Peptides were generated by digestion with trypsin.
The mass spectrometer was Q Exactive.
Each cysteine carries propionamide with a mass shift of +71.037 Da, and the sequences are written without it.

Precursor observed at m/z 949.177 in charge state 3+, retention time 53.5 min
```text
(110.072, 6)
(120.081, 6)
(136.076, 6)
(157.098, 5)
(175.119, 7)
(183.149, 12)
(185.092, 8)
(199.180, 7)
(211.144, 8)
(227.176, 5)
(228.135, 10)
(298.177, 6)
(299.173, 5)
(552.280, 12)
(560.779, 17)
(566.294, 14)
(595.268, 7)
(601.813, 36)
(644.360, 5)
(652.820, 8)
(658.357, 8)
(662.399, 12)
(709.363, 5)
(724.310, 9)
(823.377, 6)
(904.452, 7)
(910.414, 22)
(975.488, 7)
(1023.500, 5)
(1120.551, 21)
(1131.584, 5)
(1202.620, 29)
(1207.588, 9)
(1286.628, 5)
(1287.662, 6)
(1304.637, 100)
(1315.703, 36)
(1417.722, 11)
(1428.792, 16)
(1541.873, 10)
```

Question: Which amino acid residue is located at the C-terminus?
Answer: Arginine, i.e. R.

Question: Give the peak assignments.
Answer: 110.072 immonium H; 157.098 int PS-28; 175.119 y(1); 183.149 int LP-28; 185.092 int PS; 199.180 int LL-28; 211.144 int LP; 227.176 int LL; 228.135 b(2); 298.177 int LPS; 299.173 b(3); 560.779 y(10)^2; 566.294 b(10)^2; 595.268 y(5); 601.813 b(11)^2; 652.820 y(12)^2; 658.357 b(12)^2; 662.399 b(6); 709.363 y(13)^2; 724.310 y(6); 823.377 y(7); 910.414 y(8); 1023.500 y(9); 1120.551 y(10); 1131.584 b(10); 1202.620 b(11); 1207.588 y(11); 1286.628 y(12)-18; 1304.637 y(12); 1315.703 b(12); 1417.722 y(13); 1428.792 b(13); 1541.873 b(14)

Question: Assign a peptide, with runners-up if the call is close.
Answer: VQALLHPNEEALILPSPISVEMSAMR
Estimated confidence: probable

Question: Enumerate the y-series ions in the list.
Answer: y1, y5, y6, y7, y8, y9, y10, y11, y12 and y13.